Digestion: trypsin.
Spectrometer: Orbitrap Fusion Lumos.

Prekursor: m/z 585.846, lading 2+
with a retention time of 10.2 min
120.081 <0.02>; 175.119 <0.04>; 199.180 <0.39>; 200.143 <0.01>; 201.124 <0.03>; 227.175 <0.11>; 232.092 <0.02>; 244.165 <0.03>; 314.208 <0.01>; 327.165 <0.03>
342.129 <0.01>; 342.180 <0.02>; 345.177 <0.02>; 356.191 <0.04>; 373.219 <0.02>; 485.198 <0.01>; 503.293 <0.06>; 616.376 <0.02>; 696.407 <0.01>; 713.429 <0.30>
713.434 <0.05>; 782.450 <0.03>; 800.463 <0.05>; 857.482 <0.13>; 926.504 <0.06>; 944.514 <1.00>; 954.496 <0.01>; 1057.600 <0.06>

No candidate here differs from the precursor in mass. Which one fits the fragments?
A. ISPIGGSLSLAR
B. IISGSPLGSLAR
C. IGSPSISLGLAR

Option B.

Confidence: near certain, 99%
Fragment annotation: y1 at 175.119 | a2 at 199.180 | internal IS at 201.124 | b2 at 227.175 | internal SGS at 232.092 | b3 at 314.208 | internal ISGS at 345.177 | y5 at 503.293 | y6 at 616.376 | y7-NH3 at 696.407 | y7 at 713.429 | y8-H2O at 782.450 | y8 at 800.463 | y9 at 857.482 | y10-H2O at 926.504 | y10 at 944.514 | y11 at 1057.600